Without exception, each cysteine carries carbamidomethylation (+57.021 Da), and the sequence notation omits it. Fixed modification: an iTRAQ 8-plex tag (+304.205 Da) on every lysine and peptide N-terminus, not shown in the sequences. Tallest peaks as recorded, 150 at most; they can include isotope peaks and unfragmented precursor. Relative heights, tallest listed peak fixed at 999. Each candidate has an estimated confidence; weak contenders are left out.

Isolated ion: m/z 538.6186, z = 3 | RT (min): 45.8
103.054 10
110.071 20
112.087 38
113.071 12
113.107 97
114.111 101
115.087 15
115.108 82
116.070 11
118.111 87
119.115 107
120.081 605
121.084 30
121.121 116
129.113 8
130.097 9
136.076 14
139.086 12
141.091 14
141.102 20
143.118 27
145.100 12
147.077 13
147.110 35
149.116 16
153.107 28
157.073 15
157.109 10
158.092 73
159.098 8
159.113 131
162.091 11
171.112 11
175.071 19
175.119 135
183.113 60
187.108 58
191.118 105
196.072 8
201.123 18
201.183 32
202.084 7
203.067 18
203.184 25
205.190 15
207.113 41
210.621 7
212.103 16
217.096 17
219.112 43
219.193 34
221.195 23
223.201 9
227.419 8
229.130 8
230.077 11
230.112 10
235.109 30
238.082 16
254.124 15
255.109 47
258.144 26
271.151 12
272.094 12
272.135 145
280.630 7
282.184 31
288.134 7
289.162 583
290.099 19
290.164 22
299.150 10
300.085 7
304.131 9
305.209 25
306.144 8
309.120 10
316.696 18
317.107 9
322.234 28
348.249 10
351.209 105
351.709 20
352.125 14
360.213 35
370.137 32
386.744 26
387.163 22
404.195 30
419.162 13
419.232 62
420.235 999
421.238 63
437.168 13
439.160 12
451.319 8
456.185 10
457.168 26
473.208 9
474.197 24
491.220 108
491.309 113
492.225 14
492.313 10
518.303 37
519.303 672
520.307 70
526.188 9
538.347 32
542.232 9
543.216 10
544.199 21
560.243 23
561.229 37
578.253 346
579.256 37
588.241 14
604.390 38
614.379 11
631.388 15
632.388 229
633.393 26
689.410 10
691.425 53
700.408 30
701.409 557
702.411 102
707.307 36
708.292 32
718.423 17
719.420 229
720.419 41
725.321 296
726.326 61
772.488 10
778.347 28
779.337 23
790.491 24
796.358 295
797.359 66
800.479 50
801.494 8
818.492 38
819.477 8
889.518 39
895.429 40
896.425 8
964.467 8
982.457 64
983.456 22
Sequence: DVLSVAFSSDNR (near certain, 99%)
Modified residues: only the fixed ones | Molecular formula: C62[13C]7H112N19[15N]O24 | Calculated mass: 1612.8364 Da | Mass error: -1.5 ppm | Explained intensity: 78% | Order not fixed by the main ion series: S9-D10
Fragment ions:
175.12 → y1 +R
289.16 → y2 +N
491.22 → y4 +SD
578.25 → y5 +S
725.32 → y6 +F
796.36 → y7 +A
895.43 → y8 +V
982.46 → y9 +S
420.24 → b1 +D
519.30 → b2 +V
632.39 → b3 +L
719.42 → b4 +S
818.49 → b5 +V
157.11 → y1-H2O
158.09 → y1-NH3
271.15 → y2-H2O
272.14 → y2-NH3
387.16 → y3-NH3
473.21 → y4-H2O
474.20 → y4-NH3
560.24 → y5-H2O
561.23 → y5-NH3
707.31 → y6-H2O
708.29 → y6-NH3
778.35 → y7-H2O
779.34 → y7-NH3
614.38 → b3-H2O
701.41 → b4-H2O
800.48 → b5-H2O
491.31 → a2
604.39 → a3
691.43 → a4
790.49 → a5
143.12 → int. VA-CO
147.08 → int. SS-CO
159.11 → int. SV-CO
171.11 → int. VA
175.07 → int. SS
183.11 → int. LS-H2O
187.11 → int. SV
191.12 → int. AF-CO
201.12 → int. LS
202.08 → int. DN-CO
203.07 → int. SD
207.11 → int. FS-CO
217.10 → int. FS-H2O
219.11 → int. AF
230.08 → int. DN
235.11 → int. FS
258.14 → int. SVA
288.13 → int. AFS-H2O
290.10 → int. SSD
306.14 → int. AFS
317.11 → int. SDN
437.17 → int. FSSD
112.09 → R-NH3 immonium
129.11 → R immonium
113.11 → tag reporter
114.11 → tag reporter
115.11 → tag reporter
118.11 → tag reporter
119.12 → tag reporter
121.12 → tag reporter
159.10 → y1-NH3 isotope
290.16 → y2 isotope
421.24 → b1 isotope
492.23 → y4 isotope
492.31 → a2 isotope
520.31 → b2 isotope
579.26 → y5 isotope
633.39 → b3 isotope
702.41 → b4-H2O isotope
720.42 → b4 isotope
726.33 → y6 isotope
797.36 → y7 isotope
896.43 → y8 isotope
983.46 → y9 isotope

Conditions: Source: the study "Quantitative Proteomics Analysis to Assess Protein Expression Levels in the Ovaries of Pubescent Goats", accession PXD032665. The sample comes from Capra hircus. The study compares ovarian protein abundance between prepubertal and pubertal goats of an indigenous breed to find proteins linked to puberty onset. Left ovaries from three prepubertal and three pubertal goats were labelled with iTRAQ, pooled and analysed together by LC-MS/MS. The sample: strain: Anhui white goat; material: ovary; itraq mix: prepubertal and pubertal ovaries. Digestion was done with trypsin. The data come from Q Exactive HF.